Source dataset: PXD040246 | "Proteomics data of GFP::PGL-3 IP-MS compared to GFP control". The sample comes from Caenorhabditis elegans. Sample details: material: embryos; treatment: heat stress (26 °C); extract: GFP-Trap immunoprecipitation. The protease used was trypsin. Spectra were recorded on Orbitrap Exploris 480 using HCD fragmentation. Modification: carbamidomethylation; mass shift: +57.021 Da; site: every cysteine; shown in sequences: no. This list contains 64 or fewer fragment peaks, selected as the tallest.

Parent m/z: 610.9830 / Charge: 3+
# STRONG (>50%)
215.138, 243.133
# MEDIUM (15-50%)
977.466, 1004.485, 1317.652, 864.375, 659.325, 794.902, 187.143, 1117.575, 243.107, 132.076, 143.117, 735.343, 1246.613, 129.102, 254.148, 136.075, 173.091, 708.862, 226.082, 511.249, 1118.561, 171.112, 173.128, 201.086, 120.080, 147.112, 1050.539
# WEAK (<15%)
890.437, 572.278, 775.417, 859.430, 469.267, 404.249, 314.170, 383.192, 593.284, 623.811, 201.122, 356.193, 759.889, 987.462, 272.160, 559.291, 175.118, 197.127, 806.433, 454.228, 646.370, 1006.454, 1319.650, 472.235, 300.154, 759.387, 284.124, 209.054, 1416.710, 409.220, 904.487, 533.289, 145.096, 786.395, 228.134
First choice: LEATVAEINDELEKEK
Probability correct: 0.99
Could also be: none found
Elemental formula: C78H131N19O31
Calculated monoisotopic mass: 1829.9258 Da
Matched intensity: 61%
Bond coverage: 14 of 15
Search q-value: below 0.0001
Source protein: Non-muscle myosin heavy chain II (nmy-2, Q22869)
Organism: Caenorhabditis elegans
Residues whose order the peaks leave open: K14-E15
Explained peaks: 129.10 [y1-H2O] | 143.12 [VA-CO internal] | 145.10 [AT-CO internal] | 147.11 [y1] | 171.11 [VA internal] | 173.09 [AT internal] | 173.13 [TV-CO internal] | 201.09 [EA internal] | 201.12 [TV internal] | 215.14 [a2] | 228.13 [IN internal] | 243.13 [b2] | 254.15 [ATV-H2O internal] | 272.16 [ATV internal] | 300.15 [VAE internal] | 314.17 [b3] | 404.25 [y3] | 533.29 [y4] | 559.29 [y9^2] | 623.81 [y10^2] | 646.37 [y5] | 659.33 [y11^2] | 708.86 [y12^2] | 759.39 [y13^2] | 759.89 [y13^2+i] | 775.42 [y6] | 786.40 [y14-NH3^2] | 794.90 [y14^2] | 859.43 [y15^2] | 890.44 [y7] | 987.46 [y8-NH3] | 1004.49 [y8] | 1117.58 [y9] | 1246.61 [y10] | 1317.65 [y11] | 1416.71 [y12]